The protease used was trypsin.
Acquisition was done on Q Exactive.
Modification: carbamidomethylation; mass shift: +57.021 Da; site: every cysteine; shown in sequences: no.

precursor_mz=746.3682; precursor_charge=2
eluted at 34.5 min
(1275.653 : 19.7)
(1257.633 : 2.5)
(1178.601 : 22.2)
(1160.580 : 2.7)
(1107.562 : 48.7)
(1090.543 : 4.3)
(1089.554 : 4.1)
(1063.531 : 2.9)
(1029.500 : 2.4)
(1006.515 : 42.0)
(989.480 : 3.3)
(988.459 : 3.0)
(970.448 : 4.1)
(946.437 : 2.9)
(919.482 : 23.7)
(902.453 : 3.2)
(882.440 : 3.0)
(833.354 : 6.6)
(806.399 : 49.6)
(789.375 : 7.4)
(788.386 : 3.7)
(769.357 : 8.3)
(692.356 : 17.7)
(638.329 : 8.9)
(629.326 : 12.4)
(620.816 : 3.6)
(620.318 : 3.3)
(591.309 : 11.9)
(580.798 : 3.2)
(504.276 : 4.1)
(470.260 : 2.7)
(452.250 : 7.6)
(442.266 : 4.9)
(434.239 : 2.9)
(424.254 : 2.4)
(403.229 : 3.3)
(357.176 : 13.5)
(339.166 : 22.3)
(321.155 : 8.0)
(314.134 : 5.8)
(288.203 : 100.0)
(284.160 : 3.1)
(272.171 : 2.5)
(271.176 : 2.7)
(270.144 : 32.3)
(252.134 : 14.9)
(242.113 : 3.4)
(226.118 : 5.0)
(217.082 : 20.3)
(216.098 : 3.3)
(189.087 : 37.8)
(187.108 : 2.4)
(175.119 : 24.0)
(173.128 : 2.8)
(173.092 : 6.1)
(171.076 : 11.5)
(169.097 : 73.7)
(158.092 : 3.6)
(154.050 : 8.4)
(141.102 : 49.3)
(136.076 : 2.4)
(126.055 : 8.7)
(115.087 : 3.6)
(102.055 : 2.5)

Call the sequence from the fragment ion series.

For the precursor at m/z 746.3682 in charge state 2+, the neutral mass is 1490.722 Da.

The y ladder begins at 19.018 (water plus a proton) and is read from the C-terminus:
y1 175.119: +156.101 = R
y2 288.203: +113.084 = L/I
y3 403.229: +115.026 = D
y4 504.276: +101.047 = T
y5 591.309: +87.033 = S
y6 692.356: +101.047 = T
y7 806.399: +114.043 = N
y8 919.482: +113.083 = L/I
y9 1006.515: +87.033 = S
y10 1107.562: +101.047 = T
y11 1178.601: +71.039 = A
y12 1275.653: +97.052 = P
The last y ion falls 216.08 short of MH+, which corresponds to a gap that may be D + T, or E + S (this step gives no order)

From a start of one proton (1.007), the b ions read from the N-terminal end:
b2 217.082: +216.075 = a gap that may be D + T, or E + S (this step gives no order)
b3 314.134: +97.052 = P
b 988.459: +674.325 = a stretch that the mass alone does not identify

Reading, N- to C-terminus: [216.075 Da]PATSLNTSTDLR (unresolved stretches are given as masses). L stands for leucine or isoleucine, which have the same mass.

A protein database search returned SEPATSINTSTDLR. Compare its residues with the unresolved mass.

216.075: SE, 216.075 by calculation
Whole peptide: calculated 1490.721 Da, measured 1490.722.

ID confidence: confident, 99%
Labelled peaks:
ion	m/z
y2	288.203
PA internal	169.097
y7	806.399
PA-CO internal	141.102
y10	1107.562
y9	1006.515
a2	189.087
PAT internal	270.144
y1	175.119
y8	919.482
y11	1178.601
b2	217.082
y12	1275.653
y6	692.356
PAT-H2O internal	252.134
PATS internal	357.176
y12-H2O++	629.326
y5	591.309
y12++	638.329
y7-NH3	789.375
AT internal	173.092
b3	314.134
y10-NH3	1090.543
y10-H2O	1089.554
y4	504.276
b10-H2O	970.448
y7-H2O	788.386
y1-NH3	158.092
NT internal	216.098
y3	403.229
y9-NH3	989.480
y8-NH3	902.453
y11-H2O++	580.798
b10	988.459
y11-H2O	1160.580
PATSI internal	470.260
y2-NH3	271.176
y12-H2O	1257.633
E immonium	102.055